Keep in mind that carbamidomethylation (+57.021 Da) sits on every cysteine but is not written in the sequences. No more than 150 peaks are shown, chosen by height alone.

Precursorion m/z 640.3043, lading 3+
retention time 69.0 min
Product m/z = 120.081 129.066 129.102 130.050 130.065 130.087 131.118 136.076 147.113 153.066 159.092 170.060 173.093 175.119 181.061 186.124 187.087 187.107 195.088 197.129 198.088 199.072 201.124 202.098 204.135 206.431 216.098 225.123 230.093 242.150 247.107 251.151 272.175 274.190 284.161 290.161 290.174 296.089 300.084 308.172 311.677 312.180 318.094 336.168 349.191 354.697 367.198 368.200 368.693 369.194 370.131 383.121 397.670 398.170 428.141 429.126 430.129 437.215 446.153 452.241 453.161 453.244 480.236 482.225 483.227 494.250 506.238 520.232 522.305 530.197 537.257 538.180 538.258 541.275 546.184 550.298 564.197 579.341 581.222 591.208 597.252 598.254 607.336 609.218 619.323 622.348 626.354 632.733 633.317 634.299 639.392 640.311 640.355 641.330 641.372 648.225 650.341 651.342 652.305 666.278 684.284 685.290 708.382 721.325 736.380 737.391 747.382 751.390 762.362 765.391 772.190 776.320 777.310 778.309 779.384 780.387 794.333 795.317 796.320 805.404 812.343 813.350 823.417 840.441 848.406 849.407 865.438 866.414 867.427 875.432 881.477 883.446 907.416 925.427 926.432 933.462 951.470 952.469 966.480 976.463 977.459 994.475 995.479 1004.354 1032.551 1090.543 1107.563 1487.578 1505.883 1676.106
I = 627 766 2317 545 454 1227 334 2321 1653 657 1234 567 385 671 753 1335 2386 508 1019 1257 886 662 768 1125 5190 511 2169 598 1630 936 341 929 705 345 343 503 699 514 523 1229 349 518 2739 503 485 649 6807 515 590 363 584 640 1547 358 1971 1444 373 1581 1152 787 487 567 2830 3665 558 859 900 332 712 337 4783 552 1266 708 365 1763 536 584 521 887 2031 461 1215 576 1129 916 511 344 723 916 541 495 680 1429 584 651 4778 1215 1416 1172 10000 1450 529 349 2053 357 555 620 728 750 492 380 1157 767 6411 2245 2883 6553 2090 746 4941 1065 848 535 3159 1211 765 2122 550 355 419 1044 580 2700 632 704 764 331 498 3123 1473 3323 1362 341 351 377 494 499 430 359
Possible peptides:
- [Carbamyl]-WLHGLESQIQSDDYGK (99%)
Molecular formula: C84H123N23O29
Calculated mass: 1917.8857 Da
Organism: Homo sapiens
Observed mass: 1917.891 Da
Stretches of unproven order: L2-H3
Peak identities: 684.284 is y6; 367.198 is y3; 795.317 is y7-NH3; 779.384 is b6; 204.135 is y2; 812.343 is y7; 537.257 is b4; 650.341 is b5; 482.225 is y4; 994.475 is b8; 848.406 is b7-H2O; 976.463 is b8-H2O; 794.333 is y7-H2O; 480.236 is b3; 318.094 is internal SDD; 925.427 is y8; 136.076 is Imm-Y; 129.102 is y1-H2O; 780.387 is b6 iso1; 216.098 is internal SQ; 866.414 is b7; 796.320 is y7-NH3 iso1; 597.252 is y5; 147.113 is y1; 230.093 is b1; 437.215 is internal HGLE; 397.670 is y7-H2O^2+; 977.459 is b8-H2O iso1; 685.290 is y6 iso1; 995.479 is b8 iso1; 186.124 is y2-H2O; 538.258 is b4 iso1; 159.092 is Imm-W; 308.172 is internal LHG; 130.087 is y1-NH3; 651.342 is b5 iso1; 849.407 is b7-H2O iso1; 666.278 is y6-H2O; 446.153 is internal QSDD; 202.098 is a1; 813.350 is y7 iso1; 195.088 is internal HG; 242.150 is internal QI; 251.151 is internal LH; 622.348 is a5; 634.299 is parent-H2O^3+; 198.088 is internal SQ-H2O; 452.241 is a3; 926.432 is y8 iso1; 751.390 is a6; 907.416 is y8-H2O; 483.227 is y4 iso1; 300.084 is internal SDD-H2O; 368.200 is y3 iso1; 187.107 is y2-NH3; 966.480 is a8; 1107.563 is b9; 598.254 is y5 iso1; 398.170 is y7-H2O^2+ iso1

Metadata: The sample was sourced from Homo sapiens. Sample conditions: clinical group: histologically normal; time: adult; material: CD4+ T cells; extract: basic reversed-phase peptide fractionation; method: basic reversed-phase fractionation, LTQ Orbitrap Elite; fraction: 12. Peptides were produced with trypsin as the protease. MS2 fragmentation method: HCD.